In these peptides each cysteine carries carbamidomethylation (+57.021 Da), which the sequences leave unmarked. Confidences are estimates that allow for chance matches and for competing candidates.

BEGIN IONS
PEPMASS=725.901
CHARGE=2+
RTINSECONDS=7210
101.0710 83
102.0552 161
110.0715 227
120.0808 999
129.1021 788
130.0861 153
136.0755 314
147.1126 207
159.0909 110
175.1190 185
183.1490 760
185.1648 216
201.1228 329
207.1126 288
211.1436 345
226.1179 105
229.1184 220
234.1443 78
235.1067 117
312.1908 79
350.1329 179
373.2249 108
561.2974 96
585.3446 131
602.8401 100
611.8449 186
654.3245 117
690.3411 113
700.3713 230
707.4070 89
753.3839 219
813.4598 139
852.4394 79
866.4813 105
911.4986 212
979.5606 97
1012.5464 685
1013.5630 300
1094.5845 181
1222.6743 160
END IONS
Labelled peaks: y1 +K at 147.1126; y6 at 707.4070; y8 +GF at 911.4986; y9 +T at 1012.5464; y11 +PI at 1222.6743; y11(2+) at 611.8449; b2 +VE at 229.1184; y1-18 at 129.1021; y1-17 at 130.0861; y11-18(2+) at 602.8401; a2 at 201.1228; int. PIT at 312.1908; imm Q at 101.0710; imm E at 102.0552; imm F at 120.0808
Call: VEPITGFTLQFAK (prob. 90%)
PTMs: none | Monoisotopic mass: 1449.7868 Da | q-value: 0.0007 | Taxon: Mus musculus | Measured neutral mass: 1449.787 Da | Cleavage: one end was not made by the enzyme | Residues the ladder does not order: V1-E2, P3-I4, G6-F7, T8-A12

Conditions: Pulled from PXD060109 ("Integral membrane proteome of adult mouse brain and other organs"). Biological source: Mus musculus. Experimental condition: genotype: wild type; material: lung; extract: integral membrane fraction (carbonate-extracted); time: adult. Proteins were proteolysed with trypsin.